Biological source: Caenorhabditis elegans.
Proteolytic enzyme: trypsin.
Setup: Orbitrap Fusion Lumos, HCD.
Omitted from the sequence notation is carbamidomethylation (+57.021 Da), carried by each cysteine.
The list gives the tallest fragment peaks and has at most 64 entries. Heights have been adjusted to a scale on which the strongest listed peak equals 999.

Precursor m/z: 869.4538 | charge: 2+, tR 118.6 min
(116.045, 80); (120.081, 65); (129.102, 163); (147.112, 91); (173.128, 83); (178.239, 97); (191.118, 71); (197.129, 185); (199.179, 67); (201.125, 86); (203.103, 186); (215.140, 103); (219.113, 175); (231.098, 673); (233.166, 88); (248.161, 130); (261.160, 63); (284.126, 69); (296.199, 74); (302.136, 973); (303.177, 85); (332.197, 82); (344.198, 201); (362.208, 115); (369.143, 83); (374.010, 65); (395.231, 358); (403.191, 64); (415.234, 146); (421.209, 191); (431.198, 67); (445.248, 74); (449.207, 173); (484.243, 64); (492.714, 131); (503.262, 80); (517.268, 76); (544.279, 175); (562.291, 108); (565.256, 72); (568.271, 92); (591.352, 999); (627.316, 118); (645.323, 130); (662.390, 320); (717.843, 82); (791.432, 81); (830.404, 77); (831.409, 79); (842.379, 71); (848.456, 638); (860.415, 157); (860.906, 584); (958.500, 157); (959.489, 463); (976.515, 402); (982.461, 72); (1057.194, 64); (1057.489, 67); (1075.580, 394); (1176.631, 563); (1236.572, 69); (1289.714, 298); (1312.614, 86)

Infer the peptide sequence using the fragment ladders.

The precursor at m/z 869.4538 with charge 2+ has a neutral mass of 1736.893 Da.

y-ion ladder, read starting at the C-terminus, from H2O plus a proton (19.018):
y1 147.112: +128.094 = K
y2 248.161: +101.049 = T
y3 395.231: +147.070 = F
y5 591.352: +196.121 = a gap that could be P + V
y6 662.390: +71.038 = A
y7 791.432: +129.042 = E
y8 848.456: +57.024 = G
y9 976.515: +128.059 = Q
y10 1075.580: +99.065 = V
y11 1176.631: +101.051 = T
y12 1289.714: +113.083 = L/I
From the last y ion to the whole peptide (MH+): 448.19 = a gap, not read here

With a proton (1.007) as the starting point, the b ladder from the N-terminus reads:
b2 231.098: +230.091 = a gap that could be E + T, or M + V
b3 302.136: +71.038 = A
b4 449.207: +147.071 = F
b5 562.291: +113.084 = L/I

Reading, N- to C-terminus: [230.091 Da]AFLTVQGEA[196.121 Da]FTK (unresolved stretches are given as masses). Each L may be isoleucine.

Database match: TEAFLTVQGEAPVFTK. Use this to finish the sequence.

Gap 230.091 -> TE (230.090)
Gap 196.121 -> PV (196.121)
The peptide's calculated mass is 1736.899 Da.

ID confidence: 99%
Fragment annotation:
mz,ion
120.081,immonium F
129.102,y_1-H2O
147.112,y_1
173.128,int. TV-CO
191.118,int. AF-CO
197.129,int. PV
201.125,int. TV
203.103,a_2
215.140,int. LT
219.113,int. AF
231.098,b_2
233.166,int. FL-CO
248.161,y_2
261.160,int. FL
284.126,b_3-H2O
302.136,b_3
332.197,int. AFL
344.198,int. PVF
362.208,int. FLT
395.231,y_3
415.234,int. APVF
421.209,a_4
431.198,b_4-H2O
445.248,int. PVFT
449.207,b_4
544.279,b_5-H2O
562.291,b_5
591.352,y_5
645.323,b_6-H2O
662.390,y_6
791.432,y_7
848.456,y_8
958.500,y_9-H2O
959.489,y_9-NH3
976.515,y_9
1075.580,y_10
1176.631,y_11
1289.714,y_12